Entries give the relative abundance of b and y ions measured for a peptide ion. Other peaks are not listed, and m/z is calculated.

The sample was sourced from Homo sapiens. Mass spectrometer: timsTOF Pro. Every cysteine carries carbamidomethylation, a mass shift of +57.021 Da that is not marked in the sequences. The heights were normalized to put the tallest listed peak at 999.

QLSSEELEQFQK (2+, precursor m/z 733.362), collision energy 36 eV
242.150 510 b2
275.171 520 y2
422.240 489 y3
545.257 408 b5
550.298 856 y4
679.341 805 y5
792.425 999 y6
921.468 438 y7
1050.510 398 y8
1224.574 703 y10

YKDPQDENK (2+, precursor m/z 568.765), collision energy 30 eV
261.156 72 y2
292.166 150 b2
390.198 118 y3
407.193 646 b3
505.225 246 y4
632.304 49 b5
633.284 92 y5
730.337 999 y6
747.331 86 b6
845.364 789 y7
876.373 25 b7
973.458 130 y8
990.416 68 b8

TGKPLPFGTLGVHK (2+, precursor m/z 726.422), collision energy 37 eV
284.172 767 y2
287.171 302 b3
384.224 662 b4
440.262 999 y4
497.308 790 b5
553.346 662 y5
594.361 662 b6
711.415 267 y7
798.451 372 b8
858.483 244 y8
899.499 232 b9
955.536 859 y9
1068.620 569 y10
1069.604 290 b11
1165.673 883 y11
1168.672 465 b12

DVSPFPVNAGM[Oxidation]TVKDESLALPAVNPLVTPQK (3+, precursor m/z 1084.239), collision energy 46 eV
215.103 308 b2
302.135 254 b3
372.224 406 y3
399.187 308 b4
473.272 103 y4
546.256 504 b5
572.340 285 y5
582.343 999 y11^2
638.885 232 y12^2
643.309 174 b6
674.403 379 y13^2
742.377 281 b7
774.461 45 y15^2
782.477 219 y7
852.401 259 b16^2
856.420 107 b8
896.496 294 y17^2
896.520 174 y8
927.457 156 b9
952.459 152 b18^2
960.544 152 y18^2
987.977 326 b19^2
995.588 241 y9
1044.520 299 b20^2
1066.625 94 y10
1128.564 294 b22^2
1163.678 263 y11
1178.099 290 b23^2
1232.562 129 b12
1353.231 219 y26^2
1475.291 116 y28^2

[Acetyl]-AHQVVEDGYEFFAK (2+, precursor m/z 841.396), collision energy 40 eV
218.150 999 y2
251.114 798 b2
365.218 569 y3
379.172 680 b3
478.241 652 b4
512.287 347 y4
577.309 562 b5
641.329 194 y5
706.352 812 b6
804.393 500 y6
821.379 298 b7
861.414 590 y7
878.400 416 b8
976.441 541 y8
1041.464 500 b9
1105.484 465 y9
1170.506 153 b10
1204.552 284 y10
1303.620 160 y11
1317.575 166 b11
1431.679 409 y12
1535.680 243 b13

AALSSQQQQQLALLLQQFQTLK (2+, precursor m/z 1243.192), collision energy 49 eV
343.198 569 b4
361.245 604 y3
430.230 999 b5
489.303 674 y4
558.288 685 b6
636.372 999 y5
686.347 383 b7
764.430 674 y6
814.405 767 b8
892.489 767 y7
942.464 488 b9
1005.573 685 y8
1070.522 337 b10
1118.657 325 y9
1183.607 593 b11
1231.741 697 y10
1254.644 453 b12
1302.778 372 y11
1367.728 871 b13
1480.812 534 b14